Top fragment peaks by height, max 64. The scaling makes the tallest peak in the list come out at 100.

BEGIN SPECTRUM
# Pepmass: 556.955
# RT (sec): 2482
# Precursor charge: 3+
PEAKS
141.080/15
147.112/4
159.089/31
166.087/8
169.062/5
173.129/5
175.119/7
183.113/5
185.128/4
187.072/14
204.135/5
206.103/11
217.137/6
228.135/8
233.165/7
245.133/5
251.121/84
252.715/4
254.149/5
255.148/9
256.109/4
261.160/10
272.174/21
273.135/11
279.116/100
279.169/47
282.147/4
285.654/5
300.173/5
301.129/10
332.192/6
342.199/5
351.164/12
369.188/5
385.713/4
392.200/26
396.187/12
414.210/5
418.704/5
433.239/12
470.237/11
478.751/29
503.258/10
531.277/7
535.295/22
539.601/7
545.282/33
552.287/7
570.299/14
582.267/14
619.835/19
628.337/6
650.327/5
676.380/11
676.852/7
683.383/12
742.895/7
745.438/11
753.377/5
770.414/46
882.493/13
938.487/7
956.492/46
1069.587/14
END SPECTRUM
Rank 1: EGLNWLWSLHTQGK - 99%
Monoisotopic mass: 1667.8420 Da
Share of listed intensity explained: 38%
Backbone bonds with an ion: 11 of 13
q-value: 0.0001
Neutral mass: 1667.843 Da
Residues the ladder does not order: E1-G2, L3-N4
Fragment annotation: {"y1": 147.112, "imm W": 159.089, "b2-H2O": 169.062, "b2": 187.072, "y2": 204.135, "b3-H2O": 282.147, "y5 2+": 285.654, "y3": 332.192, "y6 2+": 342.199, "y7 2+": 385.713, "b4-H2O": 396.187, "y4": 433.239, "y8-NH3 2+": 470.237, "y8 2+": 478.751, "y9 2+": 535.295, "y5-H2O": 552.287, "y5": 570.299, "b5-H2O": 582.267, "y10 2+": 628.337, "y11-NH3 2+": 676.852, "y6": 683.383, "y7-NH3": 753.377, "y7": 770.414, "y8-H2O": 938.487, "y8": 956.492, "y9": 1069.587}

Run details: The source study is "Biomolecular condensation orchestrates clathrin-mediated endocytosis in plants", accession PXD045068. The sample material stems from Arabidopsis thaliana. The sample: strain: PSB-D; material: cell suspension culture. The protease used was trypsin. Instrument = Q Exactive.